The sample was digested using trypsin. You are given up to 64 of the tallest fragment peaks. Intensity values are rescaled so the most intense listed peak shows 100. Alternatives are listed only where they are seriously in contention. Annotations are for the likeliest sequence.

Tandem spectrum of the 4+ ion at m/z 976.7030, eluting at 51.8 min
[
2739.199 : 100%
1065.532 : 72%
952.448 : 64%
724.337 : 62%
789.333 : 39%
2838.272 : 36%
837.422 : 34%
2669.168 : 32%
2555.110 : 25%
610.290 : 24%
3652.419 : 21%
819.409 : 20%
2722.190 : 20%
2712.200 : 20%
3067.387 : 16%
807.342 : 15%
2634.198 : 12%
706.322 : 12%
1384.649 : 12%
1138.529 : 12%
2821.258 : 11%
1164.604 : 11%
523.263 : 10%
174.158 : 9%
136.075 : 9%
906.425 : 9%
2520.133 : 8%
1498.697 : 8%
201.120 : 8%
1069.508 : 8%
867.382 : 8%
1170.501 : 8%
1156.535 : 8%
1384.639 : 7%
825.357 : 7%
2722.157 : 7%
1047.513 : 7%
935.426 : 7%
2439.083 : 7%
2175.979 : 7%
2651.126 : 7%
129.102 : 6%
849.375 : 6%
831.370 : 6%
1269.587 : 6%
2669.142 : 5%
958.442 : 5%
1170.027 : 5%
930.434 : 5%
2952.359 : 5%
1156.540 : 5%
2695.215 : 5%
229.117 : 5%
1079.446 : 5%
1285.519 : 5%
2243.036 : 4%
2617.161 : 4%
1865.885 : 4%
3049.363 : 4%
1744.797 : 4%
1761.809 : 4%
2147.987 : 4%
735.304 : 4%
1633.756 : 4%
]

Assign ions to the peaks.
523.263 [y4]; 610.290 [y5]; 724.337 [y6]; 837.422 [y7]; 952.448 [y8]; 1065.532 [y9]; 1164.604 [y10]; 1865.885 [y16]; 2243.036 [y19]; 2520.133 [y22]; 706.322 [b7]; 819.409 [b8]; 1069.508 [b10]; 1156.540 [b11]; 1384.649 [b13]; 1498.697 [b15]; 831.370 [b16^2]; 2175.979 [b20]; 1170.027 [b21^2]; 2555.110 [b23]; 2669.142 [b24]; 2952.359 [b27]; 3067.387 [b28]; 935.426 [y8-NH3]; 1047.513 [y9-H2O]; 2617.161 [y23-H2O]; 1138.529 [b11-H2O]; 1744.797 [b17-H2O]; 2651.126 [b24-H2O]; 2722.190 [b25-H2O]; 2821.258 [b26-H2O]; 3049.363 [b28-H2O]; 2147.987 [a20]; 229.117 [internal-LD]; 136.075 [imm Y]

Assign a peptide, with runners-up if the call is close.
- GPSQAQHISYSLDGGYTFEHYTDNAVLDINSSNFR 99%

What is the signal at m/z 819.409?
m/z: 819.409 | Ion: b8 | Description: the first 8 residues (GPSQAQHI), charge 1+